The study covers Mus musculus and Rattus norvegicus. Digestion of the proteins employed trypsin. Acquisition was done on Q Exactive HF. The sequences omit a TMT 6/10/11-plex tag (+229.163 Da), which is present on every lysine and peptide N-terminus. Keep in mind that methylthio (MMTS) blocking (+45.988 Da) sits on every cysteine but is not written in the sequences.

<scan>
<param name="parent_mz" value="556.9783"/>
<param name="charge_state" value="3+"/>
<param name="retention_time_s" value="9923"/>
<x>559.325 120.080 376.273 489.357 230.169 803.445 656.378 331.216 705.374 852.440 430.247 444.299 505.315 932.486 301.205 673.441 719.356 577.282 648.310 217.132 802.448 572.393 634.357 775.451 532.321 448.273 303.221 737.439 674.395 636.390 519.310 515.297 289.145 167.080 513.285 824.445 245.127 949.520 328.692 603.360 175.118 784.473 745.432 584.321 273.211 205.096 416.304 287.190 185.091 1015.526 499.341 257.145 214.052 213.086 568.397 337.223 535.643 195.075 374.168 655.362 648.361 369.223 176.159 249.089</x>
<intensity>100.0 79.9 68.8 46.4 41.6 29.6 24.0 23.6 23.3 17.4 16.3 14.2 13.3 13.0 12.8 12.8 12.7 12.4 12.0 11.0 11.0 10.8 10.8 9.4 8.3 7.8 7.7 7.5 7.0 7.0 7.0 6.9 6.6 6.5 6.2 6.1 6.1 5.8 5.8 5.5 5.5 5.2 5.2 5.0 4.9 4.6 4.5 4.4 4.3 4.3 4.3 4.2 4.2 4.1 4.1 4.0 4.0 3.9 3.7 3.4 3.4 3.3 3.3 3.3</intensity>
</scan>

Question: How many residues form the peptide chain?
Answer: Number of residues: 10.

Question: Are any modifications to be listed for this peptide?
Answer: Yes. To be listed: oxidation on M8.

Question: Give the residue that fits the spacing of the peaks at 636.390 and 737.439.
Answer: Spacing 101.049 -> threonine (T), residue mass 101.048.

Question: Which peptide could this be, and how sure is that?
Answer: TLDPFETM[+15.9949]LK [99%]

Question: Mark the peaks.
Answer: 120.080 F immonium, 185.091 DP-CO internal, 213.086 DP internal, 217.132 PF-CO internal, 230.169 intact tag, 245.127 PF internal, 249.089 TM[+15.9949] internal, 303.221 a1, 331.216 b1, 337.223 y4-CH4SO^2, 369.223 y4^2, 374.168 PFE internal, 376.273 y1, 416.304 a2, 444.299 b2, 489.357 y2, 535.643 precursor-CH4SO^3, 559.325 b3, 572.393 y3-CH4SO, 636.390 y3, 656.378 b4, 673.441 y4-CH4SO, 737.439 y4, 775.451 a5, 803.445 b5, 932.486 b6, 1015.526 b7-H2O

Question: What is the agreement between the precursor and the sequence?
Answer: Error -4.7 ppm vs. calculated m/z 556.9809.

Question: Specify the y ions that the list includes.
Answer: y1, y2, y3 and y4.